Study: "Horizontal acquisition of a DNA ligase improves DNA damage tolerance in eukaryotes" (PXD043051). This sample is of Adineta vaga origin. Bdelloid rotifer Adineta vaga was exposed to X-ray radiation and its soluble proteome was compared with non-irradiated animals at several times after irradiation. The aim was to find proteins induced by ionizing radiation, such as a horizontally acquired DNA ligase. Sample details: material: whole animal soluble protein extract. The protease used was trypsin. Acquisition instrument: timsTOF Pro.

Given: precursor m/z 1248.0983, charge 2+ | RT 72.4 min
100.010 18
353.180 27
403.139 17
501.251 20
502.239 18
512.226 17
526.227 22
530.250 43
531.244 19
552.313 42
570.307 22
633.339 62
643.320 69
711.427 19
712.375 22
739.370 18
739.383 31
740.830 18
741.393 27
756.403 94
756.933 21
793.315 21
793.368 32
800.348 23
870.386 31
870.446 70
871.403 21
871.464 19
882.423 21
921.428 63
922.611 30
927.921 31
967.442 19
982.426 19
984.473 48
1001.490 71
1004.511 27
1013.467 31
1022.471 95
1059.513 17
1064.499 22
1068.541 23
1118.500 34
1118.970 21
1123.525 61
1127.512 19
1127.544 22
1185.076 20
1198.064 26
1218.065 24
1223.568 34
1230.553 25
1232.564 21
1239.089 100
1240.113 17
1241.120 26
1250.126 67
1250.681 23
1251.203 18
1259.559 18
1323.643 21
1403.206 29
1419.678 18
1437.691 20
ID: QLQC(+57.02)LINMGKSVTTQC(+57.02)QNMLK, tentative; alternatively QLQC(+57.02)LLNMGKSVTTQC(+57.02)QNMLK, tentative
Assigned peaks (first sequence): {"353.180": "b3-NH3", "403.139": "internal-C(+57.02)QN", "501.251": "internal-C(+57.02)LIN", "512.226": "b4-H2O", "633.339": "y5", "643.320": "b5", "739.370": "y13-NH3 2+", "739.383": "b6-NH3", "756.403": "b6", "793.368": "y6", "870.446": "b7", "921.428": "y7", "984.473": "b8-NH3", "1001.490": "b8", "1022.471": "y8", "1118.500": "b19 2+", "1123.525": "y9", "1127.544": "y19 2+", "1239.089": "precursor-H2O 2+", "1437.691": "y12"}